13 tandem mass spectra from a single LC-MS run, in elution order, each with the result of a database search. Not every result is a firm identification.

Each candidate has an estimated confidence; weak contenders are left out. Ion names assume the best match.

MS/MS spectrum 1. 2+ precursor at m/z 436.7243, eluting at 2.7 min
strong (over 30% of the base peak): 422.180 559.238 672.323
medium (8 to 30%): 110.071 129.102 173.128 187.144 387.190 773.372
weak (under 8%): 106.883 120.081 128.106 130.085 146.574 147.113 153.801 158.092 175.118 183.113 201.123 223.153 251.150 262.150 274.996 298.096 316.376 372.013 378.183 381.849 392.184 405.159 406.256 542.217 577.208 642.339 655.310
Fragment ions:
imm(H): 110.07
y1-NH3+: 158.09
a2+: 173.13
y1+: 175.12
b2-H2O+: 183.11
b2+: 201.12
int. LH-CO: 223.15
int. LH: 251.15
y2+: 262.15
int. HC[Carbamidomethyl]: 298.10
y6-H2O++: 378.18
y6++: 387.19
y3+: 422.18
y4-NH3+: 542.22
y4+: 559.24
y5+: 672.32
y6+: 773.37
Top candidate: VTLHC[Carbamidomethyl]SR
Reliability: 99%
Alternative assignments: -

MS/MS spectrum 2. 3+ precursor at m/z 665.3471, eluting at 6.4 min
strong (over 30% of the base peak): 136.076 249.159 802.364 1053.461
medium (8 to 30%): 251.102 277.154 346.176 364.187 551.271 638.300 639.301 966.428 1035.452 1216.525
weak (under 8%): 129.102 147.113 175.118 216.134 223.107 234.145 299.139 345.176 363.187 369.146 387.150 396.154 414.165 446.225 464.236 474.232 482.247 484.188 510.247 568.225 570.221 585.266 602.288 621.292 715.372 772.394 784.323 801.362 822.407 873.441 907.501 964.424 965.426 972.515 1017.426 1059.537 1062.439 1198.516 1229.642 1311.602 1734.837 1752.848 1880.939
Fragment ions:
y1+: 175.12
y4+: 474.23
y5-NH3+: 585.27
y5+: 602.29
y6+: 715.37
y7+: 772.39
b7+: 822.41
y8+: 873.44
y9+: 972.52
y10+: 1059.54
y12+: 1229.64
y16-H2O+: 1734.84
y16+: 1752.85
y17+: 1880.94
Top candidate: LKEEQHGISVTGLQSPDR
Reliability: 90%
Alternative assignments: -

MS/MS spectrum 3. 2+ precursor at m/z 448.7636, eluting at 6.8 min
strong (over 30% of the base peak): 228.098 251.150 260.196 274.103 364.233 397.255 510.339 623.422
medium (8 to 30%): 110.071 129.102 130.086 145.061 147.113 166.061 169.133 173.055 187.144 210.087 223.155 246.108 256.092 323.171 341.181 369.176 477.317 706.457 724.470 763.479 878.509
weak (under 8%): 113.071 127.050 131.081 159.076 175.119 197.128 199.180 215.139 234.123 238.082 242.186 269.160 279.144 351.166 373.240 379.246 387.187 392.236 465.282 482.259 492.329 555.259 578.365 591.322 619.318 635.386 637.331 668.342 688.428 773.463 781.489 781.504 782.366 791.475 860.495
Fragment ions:
imm(H): 110.07
y1-H2O+: 129.10
y1-NH3+: 130.09
int. GT-CO: 131.08
a2+: 145.06
y1+: 147.11
int. GT: 159.08
b2+: 173.06
int. TI-CO: 187.14
int. TI-H2O: 197.13
int. TI: 215.14
int. IH-CO: 223.16
y2-H2O+: 242.19
a3+: 246.11
int. IH: 251.15
b3-H2O+: 256.09
y2+: 260.20
b3+: 274.10
int. IIH: 364.23
b4-H2O+: 369.18
y3-H2O+: 379.25
b4+: 387.19
y3+: 397.26
int. TIIH: 465.28
int. IIHL: 477.32
b5-H2O+: 482.26
y4-H2O+: 492.33
y4+: 510.34
b6-H2O+: 619.32
y5+: 623.42
b6+: 637.33
y6-H2O+: 706.46
y6+: 724.47
y7-H2O+: 763.48
y7+: 781.49
Top candidate: DGTIIHLK
Reliability: 99%
Alternative assignments: -

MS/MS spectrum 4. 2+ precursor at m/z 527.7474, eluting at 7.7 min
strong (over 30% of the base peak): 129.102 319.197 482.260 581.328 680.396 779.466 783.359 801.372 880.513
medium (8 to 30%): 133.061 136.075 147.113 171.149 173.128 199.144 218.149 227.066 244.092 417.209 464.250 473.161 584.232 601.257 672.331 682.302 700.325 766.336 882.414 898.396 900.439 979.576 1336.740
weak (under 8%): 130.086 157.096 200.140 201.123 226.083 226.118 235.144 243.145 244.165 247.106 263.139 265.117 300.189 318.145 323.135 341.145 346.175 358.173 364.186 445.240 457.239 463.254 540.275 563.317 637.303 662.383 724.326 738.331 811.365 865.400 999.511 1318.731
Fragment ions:
a2+: 129.10
y1-NH3+: 130.09
y1+: 147.11
b2+: 157.10
b3-H2O+: 226.12
y2+: 244.17
y5+: 637.30
y6+: 724.33
y7+: 811.37
y8+: 898.40
Top candidate: GVSSSFDMPK
Reliability: 90%
Alternative assignments: -

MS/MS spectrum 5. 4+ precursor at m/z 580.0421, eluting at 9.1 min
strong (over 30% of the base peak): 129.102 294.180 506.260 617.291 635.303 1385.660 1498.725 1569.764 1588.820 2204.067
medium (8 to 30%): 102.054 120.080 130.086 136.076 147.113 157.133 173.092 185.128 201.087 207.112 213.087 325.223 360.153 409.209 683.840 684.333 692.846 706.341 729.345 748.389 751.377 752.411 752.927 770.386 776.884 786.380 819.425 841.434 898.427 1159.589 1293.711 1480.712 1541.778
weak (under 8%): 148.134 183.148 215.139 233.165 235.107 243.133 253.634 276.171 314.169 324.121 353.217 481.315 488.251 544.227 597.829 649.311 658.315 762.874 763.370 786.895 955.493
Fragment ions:
imm(E): 102.05
imm(F): 120.08
y1-H2O+: 129.10
y1-NH3+: 130.09
y1+: 147.11
a2+: 157.13
int. AE-CO: 173.09
b2+: 185.13
int. AE: 201.09
int. FS-CO: 207.11
int. PD: 213.09
int. LE-CO: 215.14
int. FS: 235.11
int. LE: 243.13
y4++: 253.63
y2-H2O+: 276.17
y2+: 294.18
b3+: 314.17
int. PDF: 360.15
y3+: 409.21
y4-H2O+: 488.25
y4+: 506.26
b5+: 544.23
y5-H2O+: 617.29
y5+: 635.30
b13-H2O++: 683.84
b13-NH3++: 684.33
b13++: 692.85
b7+: 729.35
y6+: 748.39
y7+: 819.43
b14-H2O+: 1480.71
b14+: 1498.73
a15+: 1541.78
b15+: 1569.76
y14+: 1588.82
y20+: 2204.07
Top candidate: IAEDDGKPRPAFSNALEPDFK
Reliability: 99%
Alternative assignments: -

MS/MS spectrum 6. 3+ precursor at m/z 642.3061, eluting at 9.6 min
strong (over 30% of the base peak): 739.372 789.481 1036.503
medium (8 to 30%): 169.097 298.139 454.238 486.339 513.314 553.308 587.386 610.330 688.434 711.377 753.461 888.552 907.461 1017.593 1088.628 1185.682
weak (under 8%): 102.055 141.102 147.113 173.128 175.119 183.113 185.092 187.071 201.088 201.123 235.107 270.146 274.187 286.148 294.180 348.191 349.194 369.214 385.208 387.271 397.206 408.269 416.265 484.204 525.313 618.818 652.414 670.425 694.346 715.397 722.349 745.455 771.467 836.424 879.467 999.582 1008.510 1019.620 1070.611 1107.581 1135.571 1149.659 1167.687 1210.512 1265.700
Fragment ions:
imm(E): 102.06
y1+: 175.12
y4+: 416.27
y5+: 513.31
y7+: 715.40
b11+: 1210.51
Top candidate: LQAGHGEWTDDMAPALGR
Reliability: 60%
Alternative assignments: -

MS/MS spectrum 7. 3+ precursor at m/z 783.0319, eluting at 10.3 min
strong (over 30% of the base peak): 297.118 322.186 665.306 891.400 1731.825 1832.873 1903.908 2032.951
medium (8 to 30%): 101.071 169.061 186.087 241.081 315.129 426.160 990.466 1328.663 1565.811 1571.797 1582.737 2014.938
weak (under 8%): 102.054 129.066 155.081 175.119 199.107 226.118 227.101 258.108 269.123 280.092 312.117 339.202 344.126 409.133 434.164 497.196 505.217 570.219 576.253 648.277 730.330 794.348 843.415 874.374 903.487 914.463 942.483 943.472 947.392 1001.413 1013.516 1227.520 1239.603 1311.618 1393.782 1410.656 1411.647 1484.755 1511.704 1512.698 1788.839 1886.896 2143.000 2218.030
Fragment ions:
imm(Q): 101.07
a1+: 102.05
b2-H2O+: 169.06
y1+: 175.12
int. GQ: 186.09
int. PE-CO: 199.11
int. PQ: 226.12
int. PE: 227.10
int. QE: 258.11
b3-H2O+: 297.12
b3+: 315.13
y2+: 322.19
int. PQI: 339.20
int. PMD: 344.13
b4-H2O+: 426.16
b5-H2O+: 497.20
int. TC[Carbamidomethyl]SR: 505.22
int. PEPMD: 570.22
y5-NH3+: 648.28
y5+: 665.31
y6+: 794.35
y7-NH3+: 874.37
y7+: 891.40
y8+: 990.47
b9-H2O+: 1001.41
y11+: 1328.66
y12+: 1484.76
y13+: 1571.80
y14+: 1731.83
y15+: 1832.87
y16-NH3+: 1886.90
y16+: 1903.91
y17-H2O+: 2014.94
y17+: 2032.95
y18-H2O+: 2143.00
y19+: 2218.03
Top candidate: EGQEATC[Carbamidomethyl]SRPQIVPEPMDFR
Reliability: 99%
Alternative assignments: -

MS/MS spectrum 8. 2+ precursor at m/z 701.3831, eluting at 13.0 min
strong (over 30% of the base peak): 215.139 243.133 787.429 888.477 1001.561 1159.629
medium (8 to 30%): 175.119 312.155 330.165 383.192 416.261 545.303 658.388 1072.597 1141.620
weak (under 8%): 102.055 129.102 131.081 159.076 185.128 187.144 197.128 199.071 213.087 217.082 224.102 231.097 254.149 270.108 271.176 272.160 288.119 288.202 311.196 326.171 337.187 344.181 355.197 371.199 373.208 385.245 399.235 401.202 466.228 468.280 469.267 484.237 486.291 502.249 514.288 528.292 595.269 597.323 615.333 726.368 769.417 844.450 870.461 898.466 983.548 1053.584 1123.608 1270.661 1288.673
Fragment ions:
imm(E): 102.06
int. SA-CO: 131.08
int. SA: 159.08
y1+: 175.12
int. AL: 185.13
int. ES-H2O: 199.07
int. TE-H2O: 213.09
a2+: 215.14
int. ES: 217.08
int. TE: 231.10
b2+: 243.13
int. SAL-H2O: 254.15
int. ESA-H2O: 270.11
y2-NH3+: 271.18
int. SAL: 272.16
int. ESA: 288.12
y2+: 288.20
b3-H2O+: 312.16
int. LTE-H2O: 326.17
b3+: 330.17
int. LTE: 344.18
a4+: 373.21
b4-H2O+: 383.19
y3-NH3+: 399.24
b4+: 401.20
y3+: 416.26
a5+: 486.29
b5+: 514.29
y9-NH3++: 528.29
y4+: 545.30
b6-H2O+: 597.32
b6+: 615.33
y5+: 658.39
b7-H2O+: 726.37
y6-H2O+: 769.42
y6+: 787.43
y7-H2O+: 870.46
y7+: 888.48
y8-H2O+: 983.55
y8+: 1001.56
y9+: 1072.60
y10-H2O+: 1141.62
y10+: 1159.63
y11-H2O+: 1270.66
y11+: 1288.67
Top candidate: LESALTELEQLR
Reliability: 99%
Alternative assignments: -

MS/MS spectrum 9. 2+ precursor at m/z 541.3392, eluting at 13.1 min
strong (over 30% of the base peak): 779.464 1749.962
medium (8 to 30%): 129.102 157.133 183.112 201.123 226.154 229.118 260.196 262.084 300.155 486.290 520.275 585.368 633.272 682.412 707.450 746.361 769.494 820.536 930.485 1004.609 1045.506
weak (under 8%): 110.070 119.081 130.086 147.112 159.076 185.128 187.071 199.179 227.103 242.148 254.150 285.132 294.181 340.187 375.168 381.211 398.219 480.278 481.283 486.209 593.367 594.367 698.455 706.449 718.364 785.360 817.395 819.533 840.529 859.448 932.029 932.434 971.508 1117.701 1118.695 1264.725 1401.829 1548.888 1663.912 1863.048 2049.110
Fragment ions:
b3+: 242.15
y5+: 585.37
y6+: 698.46
y7+: 769.49
y8+: 840.53
Top candidate: AGLAALSPLLR
Reliability: 90%
Alternative assignments: -
Likely also present: LDALSNFHFIPKPPVPEIK, charge 4, m/z 541.31; its peaks: y1+ 147.11, b2+ 229.12, y2+ 260.20, b3+ 300.16, y4+ 486.29, y6+ 682.41, y7+ 779.46, y9+ 1004.61, b9+ 1045.51, y10+ 1117.70, y12+ 1401.83, y13+ 1548.89, y15+ 1749.96, y16+ 1863.05, y18+ 2049.11

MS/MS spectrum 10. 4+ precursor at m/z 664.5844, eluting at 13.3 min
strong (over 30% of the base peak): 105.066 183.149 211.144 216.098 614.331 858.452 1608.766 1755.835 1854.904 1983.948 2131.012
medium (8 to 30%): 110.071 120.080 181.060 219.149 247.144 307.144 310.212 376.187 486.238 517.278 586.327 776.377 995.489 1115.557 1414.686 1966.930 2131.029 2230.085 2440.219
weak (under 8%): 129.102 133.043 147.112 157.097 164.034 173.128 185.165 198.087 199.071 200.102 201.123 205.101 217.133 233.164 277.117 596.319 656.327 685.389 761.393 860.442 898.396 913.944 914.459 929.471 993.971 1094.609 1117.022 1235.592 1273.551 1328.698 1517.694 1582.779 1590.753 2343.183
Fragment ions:
imm(H): 110.07
imm(F): 120.08
y1-H2O+: 129.10
imm(C(cam)): 133.04
y1+: 147.11
int. PI-CO: 183.15
b2-H2O+: 198.09
b2-NH3+: 199.07
int. PI: 211.14
b2+: 216.10
int. VF-CO: 219.15
int. VF: 247.14
int. FE: 277.12
y2+: 307.14
int. PIV: 310.21
int. VFE: 376.19
y4+: 517.28
y5+: 614.33
int. PIVFEV: 685.39
y6+: 761.39
y12++: 776.38
y7+: 858.45
y11+: 1414.69
y13+: 1608.77
y14+: 1755.84
y15+: 1854.90
y16-NH3+: 1966.93
y16+: 1983.95
y17+: 2131.03
y18+: 2230.09
y19+: 2343.18
y20+: 2440.22
Top candidate: SQPIVFEVFGHYQQHPFPPLC[Carbamidomethyl]K
Reliability: 60%
Alternative assignments: SQPLVFEVFGHYQQHPFPPLC[Carbamidomethyl]K, 35%
These differ only by I and L, which have the same mass.

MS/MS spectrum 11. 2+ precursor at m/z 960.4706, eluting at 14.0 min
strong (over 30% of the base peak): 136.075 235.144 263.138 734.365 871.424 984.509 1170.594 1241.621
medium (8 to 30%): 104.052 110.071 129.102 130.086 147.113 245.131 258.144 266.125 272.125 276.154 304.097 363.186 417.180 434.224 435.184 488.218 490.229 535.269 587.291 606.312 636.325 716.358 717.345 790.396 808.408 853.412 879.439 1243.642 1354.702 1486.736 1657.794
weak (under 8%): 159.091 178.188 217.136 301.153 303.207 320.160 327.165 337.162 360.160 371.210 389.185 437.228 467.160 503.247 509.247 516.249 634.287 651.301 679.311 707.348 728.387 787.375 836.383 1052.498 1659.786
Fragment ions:
imm(M): 104.05
imm(H): 110.07
y1-H2O+: 129.10
y1-NH3+: 130.09
imm(Y): 136.08
y1+: 147.11
imm(W): 159.09
a2+: 235.14
b2-H2O+: 245.13
y2-H2O+: 258.14
b2+: 263.14
int. HQ: 266.13
int. VGD: 272.13
y2+: 276.15
int. GDM: 304.10
b3+: 320.16
int. HQA: 337.16
int. DML: 360.16
y3+: 363.19
b4-H2O+: 417.18
y4+: 434.22
b4+: 435.18
int. WLH: 437.23
y5+: 535.27
y6+: 606.31
b6+: 679.31
y7-H2O+: 716.36
y7-NH3+: 717.35
y7+: 734.37
y8-H2O+: 853.41
y8+: 871.42
y9+: 984.51
y10+: 1170.59
y11+: 1241.62
y12+: 1354.70
y15+: 1657.79
Top candidate: YVGDMLAWLHQATASEK
Reliability: 99%
Alternative assignments: -

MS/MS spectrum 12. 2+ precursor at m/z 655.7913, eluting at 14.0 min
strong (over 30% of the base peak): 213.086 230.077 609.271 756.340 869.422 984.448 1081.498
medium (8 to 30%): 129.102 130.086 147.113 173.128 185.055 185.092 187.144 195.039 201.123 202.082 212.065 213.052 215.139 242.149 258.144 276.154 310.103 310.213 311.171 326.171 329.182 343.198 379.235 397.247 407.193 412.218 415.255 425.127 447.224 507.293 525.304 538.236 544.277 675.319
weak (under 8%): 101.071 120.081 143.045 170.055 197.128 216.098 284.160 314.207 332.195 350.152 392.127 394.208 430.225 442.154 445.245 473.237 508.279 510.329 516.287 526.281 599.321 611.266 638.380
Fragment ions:
imm(F): 120.08
y1-H2O+: 129.10
y1-NH3+: 130.09
y1+: 147.11
int. PD-CO: 185.09
a2+: 202.08
b2-H2O+: 212.07
b2-NH3+: 213.05
int. PD: 213.09
b2+: 230.08
y2-H2O+: 258.14
y2+: 276.15
b3-NH3+: 310.10
int. PDL: 326.17
int. LFA: 332.20
int. FAM: 350.15
int. MME: 392.13
y3+: 407.19
b4-NH3+: 425.13
b4+: 442.15
int. DLFA: 447.22
int. PDLF: 473.24
y4+: 538.24
int. PDLFA: 544.28
y5+: 609.27
int. PDLFAM: 675.32
y6+: 756.34
y7+: 869.42
y8+: 984.45
y9+: 1081.50
Top candidate: DNPDLFAMMEK
Reliability: 99%
Alternative assignments: -

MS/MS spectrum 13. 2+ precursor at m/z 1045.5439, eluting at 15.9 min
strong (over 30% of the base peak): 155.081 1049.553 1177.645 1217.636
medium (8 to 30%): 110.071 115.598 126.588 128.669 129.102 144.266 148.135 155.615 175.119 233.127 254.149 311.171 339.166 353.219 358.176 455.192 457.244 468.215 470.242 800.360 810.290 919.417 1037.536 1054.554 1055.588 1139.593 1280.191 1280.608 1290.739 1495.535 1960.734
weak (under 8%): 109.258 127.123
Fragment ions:
y1+: 175.12
a3+: 311.17
b3+: 339.17
b4+: 468.22
b7+: 800.36
y8+: 1049.55
y9+: 1177.65
y10+: 1290.74
Top candidate: [Gln->pyro-Glu]-QNIEANFIKPNFQQLFR
Reliability: 90%
Alternative assignments: -

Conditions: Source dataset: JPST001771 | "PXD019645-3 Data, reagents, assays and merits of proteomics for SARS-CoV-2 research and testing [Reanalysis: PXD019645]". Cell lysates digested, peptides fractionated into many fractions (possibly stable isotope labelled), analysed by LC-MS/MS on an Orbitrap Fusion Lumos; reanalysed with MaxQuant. Sample conditions: material: cells. Proteins were subjected to digestion with trypsin. Data were collected on Orbitrap Fusion Lumos.